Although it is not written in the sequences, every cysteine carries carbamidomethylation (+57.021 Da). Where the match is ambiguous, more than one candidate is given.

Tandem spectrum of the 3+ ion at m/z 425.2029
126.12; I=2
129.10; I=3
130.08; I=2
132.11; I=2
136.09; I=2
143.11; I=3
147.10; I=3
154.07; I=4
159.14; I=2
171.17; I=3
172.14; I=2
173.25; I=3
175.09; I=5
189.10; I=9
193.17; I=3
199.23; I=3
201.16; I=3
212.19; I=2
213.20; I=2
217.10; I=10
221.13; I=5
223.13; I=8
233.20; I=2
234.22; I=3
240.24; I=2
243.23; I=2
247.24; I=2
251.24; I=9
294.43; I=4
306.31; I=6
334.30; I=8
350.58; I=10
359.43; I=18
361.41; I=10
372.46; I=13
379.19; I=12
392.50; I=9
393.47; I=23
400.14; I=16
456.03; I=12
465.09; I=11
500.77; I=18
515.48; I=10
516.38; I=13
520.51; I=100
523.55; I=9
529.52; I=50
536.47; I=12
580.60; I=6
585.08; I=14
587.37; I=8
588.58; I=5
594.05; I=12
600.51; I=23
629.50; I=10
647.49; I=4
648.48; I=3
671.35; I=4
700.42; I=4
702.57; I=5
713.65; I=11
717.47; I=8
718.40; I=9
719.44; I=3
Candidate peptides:
1. SEEEKTEFFK (confidence 99%)
Monoisotopic mass: 1272.5874 Da
Cleavages seen: 6 of 9
Protein: Protein-associating with the carboxyl-terminal domain of ezrin (SCYL3, Q8IZE3)
Protein positions: 263-272
Observed mass: 1272.587 Da
Peaks accounted for:
126.12; I=2 (?)
129.10; I=3 (y1-H2O)
130.08; I=2 (?)
132.11; I=2 (?)
136.09; I=2 (?)
143.11; I=3 (?)
147.10; I=3 (y1)
154.07; I=4 (?)
159.14; I=2 (?)
171.17; I=3 (?)
172.14; I=2 (?)
173.25; I=3 (?)
175.09; I=5 (?)
189.10; I=9 (a2)
193.17; I=3 (?)
199.23; I=3 (?)
201.16; I=3 (?)
212.19; I=2 (?)
213.20; I=2 (?)
217.10; I=10 (b2)
221.13; I=5 (?)
223.13; I=8 (?)
233.20; I=2 (?)
234.22; I=3 (?)
240.24; I=2 (?)
243.23; I=2 (?)
247.24; I=2 (?)
251.24; I=9 (?)
294.43; I=4 (?)
306.31; I=6 (?)
334.30; I=8 (?)
350.58; I=10 (?)
359.43; I=18 (?)
361.41; I=10 (?)
372.46; I=13 (?)
379.19; I=12 (?)
392.50; I=9 (?)
393.47; I=23 (?)
400.14; I=16 (y6++)
456.03; I=12 (?)
465.09; I=11 (y7++)
500.77; I=18 (?)
515.48; I=10 (?)
516.38; I=13 (?)
520.51; I=100 (y8-H2O++)
523.55; I=9 (?)
529.52; I=50 (y8++)
536.47; I=12 (?)
580.60; I=6 (?)
585.08; I=14 (?)
587.37; I=8 (?)
588.58; I=5 (?)
594.05; I=12 (y9++)
600.51; I=23 (?)
629.50; I=10 (?)
647.49; I=4 (?)
648.48; I=3 (?)
671.35; I=4 (y5)
700.42; I=4 (?)
702.57; I=5 (?)
713.65; I=11 (?)
717.47; I=8 (?)
718.40; I=9 (?)
719.44; I=3 (?)

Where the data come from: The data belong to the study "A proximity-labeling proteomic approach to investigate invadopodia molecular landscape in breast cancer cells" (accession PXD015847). Sample species: Homo sapiens. BioID proximity biotinylation was used to map the in-cell neighbours of the invadopodia protein Tks5 in MDA-MB-231 breast cancer cells seeded on gelatin. Biotinylated proteins captured from cells expressing full-length Tks5-BirA*, PX-domain-deleted Tks5-BirA* (short form, not localized to invadopodia) or BirA* alone were compared by label-free quantification, with biological duplicates each injected three times. Sample details: strain: MDA-MB-231; material: cells; extract: avidin pulldown of biotinylated proteins. Digest: trypsin. Recorded on LTQ Orbitrap Velos. MS2 resolution: low (0.5 m/z tolerance).